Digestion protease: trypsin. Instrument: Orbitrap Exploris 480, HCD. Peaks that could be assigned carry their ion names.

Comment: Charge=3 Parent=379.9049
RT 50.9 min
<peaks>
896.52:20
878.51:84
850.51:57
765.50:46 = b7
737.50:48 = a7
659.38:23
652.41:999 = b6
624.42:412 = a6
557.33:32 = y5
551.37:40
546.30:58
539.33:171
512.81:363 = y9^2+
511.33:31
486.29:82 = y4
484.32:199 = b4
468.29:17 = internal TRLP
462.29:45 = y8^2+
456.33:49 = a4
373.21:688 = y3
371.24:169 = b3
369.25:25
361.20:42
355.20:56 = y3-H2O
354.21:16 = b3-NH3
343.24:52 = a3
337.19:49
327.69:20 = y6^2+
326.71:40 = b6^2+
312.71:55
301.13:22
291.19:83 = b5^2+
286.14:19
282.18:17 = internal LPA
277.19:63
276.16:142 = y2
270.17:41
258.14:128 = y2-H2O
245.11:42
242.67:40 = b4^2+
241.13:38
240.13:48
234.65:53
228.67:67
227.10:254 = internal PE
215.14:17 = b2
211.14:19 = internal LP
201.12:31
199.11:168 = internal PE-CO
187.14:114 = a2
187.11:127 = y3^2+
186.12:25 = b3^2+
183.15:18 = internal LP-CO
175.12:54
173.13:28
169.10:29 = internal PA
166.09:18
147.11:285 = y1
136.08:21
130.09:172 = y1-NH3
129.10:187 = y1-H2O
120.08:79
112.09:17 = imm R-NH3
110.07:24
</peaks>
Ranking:
1) ITRLPALPEK, 0.99
Modifications: none; Precursor error: +1.0 ppm; Cleavages seen: 9 of 9; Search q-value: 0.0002; Residues the ladder does not order: none